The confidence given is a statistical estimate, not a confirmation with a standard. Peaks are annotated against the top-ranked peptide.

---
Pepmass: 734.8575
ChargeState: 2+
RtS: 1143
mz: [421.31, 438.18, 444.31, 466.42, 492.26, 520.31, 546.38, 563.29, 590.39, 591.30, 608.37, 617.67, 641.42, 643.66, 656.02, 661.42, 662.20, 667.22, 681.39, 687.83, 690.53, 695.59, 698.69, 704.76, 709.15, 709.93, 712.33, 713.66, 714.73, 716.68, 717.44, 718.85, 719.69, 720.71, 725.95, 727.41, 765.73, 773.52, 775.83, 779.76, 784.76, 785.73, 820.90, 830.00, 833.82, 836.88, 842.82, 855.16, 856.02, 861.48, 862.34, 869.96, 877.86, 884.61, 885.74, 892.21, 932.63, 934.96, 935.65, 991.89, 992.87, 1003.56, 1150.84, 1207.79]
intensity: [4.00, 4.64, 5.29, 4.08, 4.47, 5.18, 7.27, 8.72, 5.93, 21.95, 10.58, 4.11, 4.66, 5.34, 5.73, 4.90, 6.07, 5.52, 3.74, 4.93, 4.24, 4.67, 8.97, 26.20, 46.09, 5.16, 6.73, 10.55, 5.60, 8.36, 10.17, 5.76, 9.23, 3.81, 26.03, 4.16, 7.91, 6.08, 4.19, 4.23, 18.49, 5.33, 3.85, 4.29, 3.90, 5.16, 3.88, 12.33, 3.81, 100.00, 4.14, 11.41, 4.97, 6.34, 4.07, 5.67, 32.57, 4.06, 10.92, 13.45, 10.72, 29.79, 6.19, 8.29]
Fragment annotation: 861.48 [y9] | 932.63 [y10] | 1003.56 [y11] | 725.95 [precursor-H2O++] | 591.30 [b6-NH3] | 608.37 [b6] | 1207.79 [y13] | 590.39 [b6-H2O] | 520.31 [b5-NH3] | 862.34 [y9 isotope] | 466.42 [b4]
Top candidate: FNGFAAPESATSAAK
Confidence: confident, 99%
Other contenders: n/a
PTMs: none
Theoretical neutral mass: 1467.6994 Da
Explained intensity: 38%
Cleavages seen: 4 of 14
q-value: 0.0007
Source protein: Ascorbate-specific PTS system EIIC component (sgaT, Q4A9W1)
Species: Mesomycoplasma hyopneumoniae

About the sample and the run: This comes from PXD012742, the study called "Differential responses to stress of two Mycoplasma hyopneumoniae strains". Species in the dataset: Mesomycoplasma hyopneumoniae J and Mesomycoplasma hyopneumoniae 7448. Protease used: trypsin. Mass spectrometer: LTQ Orbitrap Elite. Fragmentation method: CID. MS2 resolution: low (0.5 m/z tolerance).